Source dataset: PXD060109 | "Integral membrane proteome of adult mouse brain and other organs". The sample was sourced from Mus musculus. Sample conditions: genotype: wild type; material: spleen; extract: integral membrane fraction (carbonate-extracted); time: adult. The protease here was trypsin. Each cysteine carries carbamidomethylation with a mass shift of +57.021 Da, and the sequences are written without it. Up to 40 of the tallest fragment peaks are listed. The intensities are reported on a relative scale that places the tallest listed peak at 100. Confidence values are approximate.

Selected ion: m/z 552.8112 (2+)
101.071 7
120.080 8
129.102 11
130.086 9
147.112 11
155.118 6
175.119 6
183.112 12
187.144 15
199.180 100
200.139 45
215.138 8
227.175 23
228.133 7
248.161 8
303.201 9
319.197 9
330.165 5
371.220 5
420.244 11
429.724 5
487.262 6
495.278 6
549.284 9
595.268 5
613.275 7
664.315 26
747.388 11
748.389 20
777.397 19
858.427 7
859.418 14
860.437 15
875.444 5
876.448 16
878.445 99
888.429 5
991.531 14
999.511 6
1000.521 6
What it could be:
#1 IITLDETATK, probability 99%
Theoretical neutral mass: 1103.6074 Da; Backbone bonds with an ion: 9 of 9; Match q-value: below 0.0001; From protein: Spectrin alpha chain, erythrocytic 1 (Spta1, P08032); Taxon: Mus musculus; Neutral mass: 1103.608 Da
Marked peaks:
m/z 199.180: a2
m/z 878.445: y8
m/z 664.315: y6
m/z 227.175: b2
m/z 777.397: y7
m/z 860.437: y8-18
m/z 187.144: IT-28 internal
m/z 991.531: y9
m/z 129.102: y1-18
m/z 420.244: y4
m/z 147.112: y1
m/z 549.284: y5
m/z 130.086: y1-17
m/z 319.197: y3
m/z 215.138: IT internal
m/z 248.161: y2
m/z 487.262: y9-18^2+
m/z 330.165: TLD internal